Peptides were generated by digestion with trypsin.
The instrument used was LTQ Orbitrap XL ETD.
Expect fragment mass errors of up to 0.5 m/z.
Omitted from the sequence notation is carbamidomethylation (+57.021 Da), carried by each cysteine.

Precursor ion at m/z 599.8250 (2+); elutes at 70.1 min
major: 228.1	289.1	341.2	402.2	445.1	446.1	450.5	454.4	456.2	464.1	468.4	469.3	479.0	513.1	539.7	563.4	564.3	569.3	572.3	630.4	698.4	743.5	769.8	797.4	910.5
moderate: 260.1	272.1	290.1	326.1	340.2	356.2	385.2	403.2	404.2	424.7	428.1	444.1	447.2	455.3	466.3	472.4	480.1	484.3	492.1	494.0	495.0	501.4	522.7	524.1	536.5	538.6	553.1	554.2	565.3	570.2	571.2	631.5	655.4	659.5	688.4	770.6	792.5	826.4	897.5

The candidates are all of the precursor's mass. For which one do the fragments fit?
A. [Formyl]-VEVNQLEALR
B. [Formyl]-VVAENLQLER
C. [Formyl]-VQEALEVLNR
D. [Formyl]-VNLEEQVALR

Select C ([Formyl]-VQEALEVLNR). Ion types: b and y; matched: 2 for A, 1 for B, 13 for C and 3 for D.

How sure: high
Fragment ions: 228.1 [a2], 289.1 [y2], 385.2 [b3], 402.2 [y3], 456.2 [b4], 472.4 [y8(2+)], 501.4 [y4], 536.5 [y9(2+)], 569.3 [b5], 570.2 [b5 isotope], 630.4 [y5], 631.5 [y5 isotope], 698.4 [b6], 743.5 [y6], 797.4 [b7], 910.5 [b8]